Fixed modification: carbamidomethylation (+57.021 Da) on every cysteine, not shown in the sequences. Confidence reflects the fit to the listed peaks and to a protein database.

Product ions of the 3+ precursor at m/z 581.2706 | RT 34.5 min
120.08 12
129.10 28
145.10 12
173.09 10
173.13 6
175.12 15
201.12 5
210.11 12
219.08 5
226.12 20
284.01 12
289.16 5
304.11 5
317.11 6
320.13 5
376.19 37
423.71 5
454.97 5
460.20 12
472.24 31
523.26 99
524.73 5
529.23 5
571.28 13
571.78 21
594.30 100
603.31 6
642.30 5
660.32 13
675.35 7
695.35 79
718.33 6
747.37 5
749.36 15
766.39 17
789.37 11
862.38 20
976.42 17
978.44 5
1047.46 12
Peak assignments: 175.12 y1; 289.16 y2; 376.19 y3; 523.26 y4; 594.30 y5; 695.35 y6; 766.39 y7; 460.20 b4; 660.32 b6; 862.38 b8; 976.42 b9; 1047.46 b10; 749.36 y7-NH3; 226.12 b2-H2O; 529.23 b5-H2O; 642.30 b6-H2O; 145.10 internal AT-CO; 173.09 internal AT; 173.13 internal SL-CO; 201.12 internal SL; 304.11 internal SES; 317.11 internal SDN; 120.08 F immonium
Ranking:
1) DKSESLSDNATAFSNR | firm, 98%
Modifications: none
Elemental formula: C70H112N22O30
Calculated mass: 1740.7915 Da
Intensity explained: 74%
Cleavages seen: 10 of 15
Species: Homo sapiens
Precursor neutral mass: 1740.790 Da
Order not shown by the fragments: D1-E4, S5-L6, S7-D8

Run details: The sample derives from Homo sapiens. Fragmentation | HCD.